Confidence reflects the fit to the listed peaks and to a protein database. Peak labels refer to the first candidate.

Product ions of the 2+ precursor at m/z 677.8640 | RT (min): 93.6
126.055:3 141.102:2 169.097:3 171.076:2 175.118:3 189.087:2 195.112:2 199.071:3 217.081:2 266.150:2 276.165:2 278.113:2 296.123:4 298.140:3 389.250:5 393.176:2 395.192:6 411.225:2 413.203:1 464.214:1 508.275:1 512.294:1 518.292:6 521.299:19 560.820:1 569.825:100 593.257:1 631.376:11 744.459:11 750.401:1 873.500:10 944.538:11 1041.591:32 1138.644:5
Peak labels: y1 = 175.118, y2 = 276.165, y3 = 389.250, y4 = 518.292, y5 = 631.376, y6 = 744.459, y7 = 873.500, y8 = 944.538, y9 = 1041.591, y9++ = 521.299, y10 = 1138.644, y10++ = 569.825, b2 = 217.081, y9-H2O++ = 512.294, y10-H2O++ = 560.820, b2-H2O = 199.071, b3-H2O = 296.123, b4-H2O = 393.176, b5-H2O = 464.214, b6-H2O = 593.257, a2 = 189.087, internal-PA-CO = 141.102, internal-PA = 169.097, internal-PP = 195.112, internal-PPA = 266.150, internal-PAE = 298.140, internal-PPAE = 395.192, internal-PAEI = 411.225, internal-PPAEI = 508.275
First choice: ESPPAEILELTR (confidence 0.99)
Modified residues: none; Formula: C59H99N15O21; Calculated monoisotopic mass: 1353.7140 Da; Error: -0.4 ppm; Protein: Golgi-associated RAB2 interactor protein 6 (GARIN6, Q8NEG0); Taxon: Homo sapiens

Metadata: The sample under study is from Homo sapiens. Conditions of this sample: material: ejaculated spermatozoa. Peptides were generated by digestion with trypsin. Note that fragmentation was by HCD.